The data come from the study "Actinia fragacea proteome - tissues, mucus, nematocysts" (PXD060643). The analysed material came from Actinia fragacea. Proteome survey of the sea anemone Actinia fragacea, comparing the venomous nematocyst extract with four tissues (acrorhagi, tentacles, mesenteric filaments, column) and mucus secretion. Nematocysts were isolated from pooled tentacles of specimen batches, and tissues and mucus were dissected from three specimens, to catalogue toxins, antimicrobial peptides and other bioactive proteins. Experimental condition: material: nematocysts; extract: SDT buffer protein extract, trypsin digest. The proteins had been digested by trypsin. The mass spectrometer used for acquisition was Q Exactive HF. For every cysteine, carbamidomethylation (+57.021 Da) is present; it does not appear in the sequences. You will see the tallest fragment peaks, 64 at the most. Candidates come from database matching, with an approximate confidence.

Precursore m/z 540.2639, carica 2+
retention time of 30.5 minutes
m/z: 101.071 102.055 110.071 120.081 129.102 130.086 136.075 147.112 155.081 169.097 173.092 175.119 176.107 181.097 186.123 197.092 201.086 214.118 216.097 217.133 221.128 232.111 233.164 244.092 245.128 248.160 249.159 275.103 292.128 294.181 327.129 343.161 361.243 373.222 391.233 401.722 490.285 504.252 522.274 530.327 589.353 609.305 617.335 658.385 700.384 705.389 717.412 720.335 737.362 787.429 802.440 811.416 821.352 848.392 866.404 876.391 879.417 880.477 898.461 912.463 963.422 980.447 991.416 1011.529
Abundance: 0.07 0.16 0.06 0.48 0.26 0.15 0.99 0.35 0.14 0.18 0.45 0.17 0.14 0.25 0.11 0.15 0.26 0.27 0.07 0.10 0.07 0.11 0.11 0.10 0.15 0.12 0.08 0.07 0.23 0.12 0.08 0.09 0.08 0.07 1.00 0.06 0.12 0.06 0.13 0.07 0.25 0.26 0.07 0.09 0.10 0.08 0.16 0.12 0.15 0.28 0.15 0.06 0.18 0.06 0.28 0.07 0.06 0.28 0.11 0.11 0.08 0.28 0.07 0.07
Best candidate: VNEQSMPFK [confident, 99%]
Modifications: none | Elemental formula: C47H74N12O15S | Monoisotopic mass: 1078.5117 Da | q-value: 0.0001 | Order not fixed by the main ion series: none
Peak assignments: Q immonium at 101.071; E immonium at 102.055; F immonium at 120.081; y_1-H2O at 129.102; y_1-NH3 at 130.086; y_1 at 147.112; a_2 at 186.123; b_2-NH3 at 197.092; b_2 at 214.118; y_2 at 294.181; b_3 at 343.161; y_3-H2O at 373.222; y_3 at 391.233; y_4 at 522.274; y_5 at 609.305; y_6-NH3 at 720.335; y_6 at 737.362; y_7-H2O at 848.392; y_7 at 866.404; y_8-NH3 at 963.422; y_8 at 980.447
Probable second peptide in the scan: AEYQVEITK/2 at m/z 540.78, with b_2 at 201.086; y_2 at 248.160; y_3 at 361.243; y_4 at 490.285; y_5 at 589.353; y_6 at 717.412; y_7 at 880.477